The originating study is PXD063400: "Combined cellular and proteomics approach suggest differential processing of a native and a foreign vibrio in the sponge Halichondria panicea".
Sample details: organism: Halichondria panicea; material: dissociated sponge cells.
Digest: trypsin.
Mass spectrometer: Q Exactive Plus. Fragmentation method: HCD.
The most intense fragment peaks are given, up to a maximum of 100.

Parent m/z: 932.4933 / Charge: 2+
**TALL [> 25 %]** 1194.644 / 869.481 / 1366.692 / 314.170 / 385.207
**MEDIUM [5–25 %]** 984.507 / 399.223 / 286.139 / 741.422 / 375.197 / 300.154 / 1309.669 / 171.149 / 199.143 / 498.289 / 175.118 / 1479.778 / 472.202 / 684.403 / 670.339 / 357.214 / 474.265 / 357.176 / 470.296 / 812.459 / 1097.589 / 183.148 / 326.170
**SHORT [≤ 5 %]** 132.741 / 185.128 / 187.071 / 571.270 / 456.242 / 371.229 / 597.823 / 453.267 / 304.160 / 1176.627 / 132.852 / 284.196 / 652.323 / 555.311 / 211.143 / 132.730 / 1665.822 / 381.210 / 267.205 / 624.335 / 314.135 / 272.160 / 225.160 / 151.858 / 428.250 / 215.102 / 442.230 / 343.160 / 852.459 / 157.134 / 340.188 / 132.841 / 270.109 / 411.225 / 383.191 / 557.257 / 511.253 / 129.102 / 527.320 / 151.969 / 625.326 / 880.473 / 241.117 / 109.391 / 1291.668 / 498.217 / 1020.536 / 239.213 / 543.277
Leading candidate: AIEALGSTEIRNMRFR 90%
Modifications: none
Molecular formula: C79H134N26O24S
Intensity explained: 28%
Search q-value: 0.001
Residues the ladder does not order: A1-I2, S7-F15
Peak assignments: y11 1366.692, b3 314.170, b4 385.207, y10 1309.669, b5 498.289, y1 175.118, y12 1479.778, a4 357.214, a5 470.296, b2 185.128, b6 555.311, b7-H2O 624.335, a2 157.134, a6 527.320, y10-H2O 1291.668